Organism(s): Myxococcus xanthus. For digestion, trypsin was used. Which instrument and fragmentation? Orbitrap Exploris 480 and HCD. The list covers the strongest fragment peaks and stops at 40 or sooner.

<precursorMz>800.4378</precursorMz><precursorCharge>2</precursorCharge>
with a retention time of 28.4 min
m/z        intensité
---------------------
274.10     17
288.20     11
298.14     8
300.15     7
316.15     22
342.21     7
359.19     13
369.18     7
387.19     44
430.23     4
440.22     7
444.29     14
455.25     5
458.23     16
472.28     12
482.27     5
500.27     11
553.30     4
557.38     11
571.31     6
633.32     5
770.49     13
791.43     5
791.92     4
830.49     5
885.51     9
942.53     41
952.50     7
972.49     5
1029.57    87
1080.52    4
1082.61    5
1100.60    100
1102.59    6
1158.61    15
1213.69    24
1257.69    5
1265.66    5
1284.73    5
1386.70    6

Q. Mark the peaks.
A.
- 288.20: y2+ +IR
- 444.29: y4+ +GV
- 557.38: y5+ +L
- 770.49: y7+ +NV
- 885.51: y8+ +D
- 942.53: y9+ +G
- 1029.57: y10+ +S
- 1100.60: y11+ +A
- 1213.69: y12+ +L
- 1284.73: y13+ +A
- 316.15: b3+ +LSD
- 387.19: b4+ +A
- 500.27: b5+ +L
- 298.14: b3-H2O+
- 369.18: b4-H2O+
- 553.30: b6-H2O+
- 359.19: a4+
- 472.28: a5+
- 791.43: precursor-H2O++
- 274.10: int(SDA)
- 300.15: int(DAL)

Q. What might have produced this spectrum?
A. LSDALASGDNVLGVIR
Posterior probability: 99%

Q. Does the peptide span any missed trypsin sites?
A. None were missed.

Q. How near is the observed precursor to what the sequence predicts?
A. That is an error of -1.1 ppm, since the calculated m/z is 800.4387.

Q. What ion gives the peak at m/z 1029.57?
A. The peak at m/z 1029.57 belongs to y10+, i.e. the last 10 residues (SGDNVLGVIR), charge 1+.

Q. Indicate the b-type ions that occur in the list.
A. b3, b4 and b5.